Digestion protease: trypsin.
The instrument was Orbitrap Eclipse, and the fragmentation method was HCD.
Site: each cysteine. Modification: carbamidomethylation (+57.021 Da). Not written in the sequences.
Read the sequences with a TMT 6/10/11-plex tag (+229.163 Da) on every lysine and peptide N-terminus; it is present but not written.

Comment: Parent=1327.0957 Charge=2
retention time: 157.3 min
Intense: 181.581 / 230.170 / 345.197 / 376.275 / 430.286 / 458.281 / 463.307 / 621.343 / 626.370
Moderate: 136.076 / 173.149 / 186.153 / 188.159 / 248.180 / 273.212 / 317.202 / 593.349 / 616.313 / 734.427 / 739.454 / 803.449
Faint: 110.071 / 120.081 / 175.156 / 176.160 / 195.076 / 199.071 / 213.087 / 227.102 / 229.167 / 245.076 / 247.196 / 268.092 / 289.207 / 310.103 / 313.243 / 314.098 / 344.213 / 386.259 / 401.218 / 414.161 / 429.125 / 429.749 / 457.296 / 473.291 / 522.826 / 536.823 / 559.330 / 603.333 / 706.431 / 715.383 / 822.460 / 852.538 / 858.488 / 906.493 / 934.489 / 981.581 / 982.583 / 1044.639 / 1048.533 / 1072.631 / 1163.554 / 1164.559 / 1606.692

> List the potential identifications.
DLYLS[+79.9663]MNDS[+79.9663]EDELIYSK
Match confidence: 99%

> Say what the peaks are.
m/z 136.076: imm Y
m/z 230.170: whole tag
m/z 245.076: ED internal
m/z 317.202: a(1)
m/z 345.197: b(1)
m/z 376.275: y(1)
m/z 430.286: a(2)
m/z 458.281: b(2)
m/z 463.307: y(2)
m/z 593.349: a(3)
m/z 603.333: b(3)-18
m/z 621.343: b(3)
m/z 626.370: y(3)
m/z 706.431: a(4)
m/z 734.427: b(4)
m/z 739.454: y(4)
m/z 803.449: b(5)-98
m/z 852.538: y(5)
m/z 934.489: b(6)-98
m/z 981.581: y(6)
m/z 982.583: y(6) 13C
m/z 1048.533: b(7)-98
m/z 1163.554: b(8)-98
m/z 1164.559: b(8)-98 13C

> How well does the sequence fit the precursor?
The expected m/z is 1327.0935, making the error +1.6 ppm.

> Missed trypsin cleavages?
None were missed.

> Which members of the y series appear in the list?
y1, y2, y3, y4, y5 and y6.

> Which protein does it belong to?
Putative E3 ubiquitin-protein ligase protein PFF1365c (PFF1365c, C6KTB7), residues 8758 to 8774.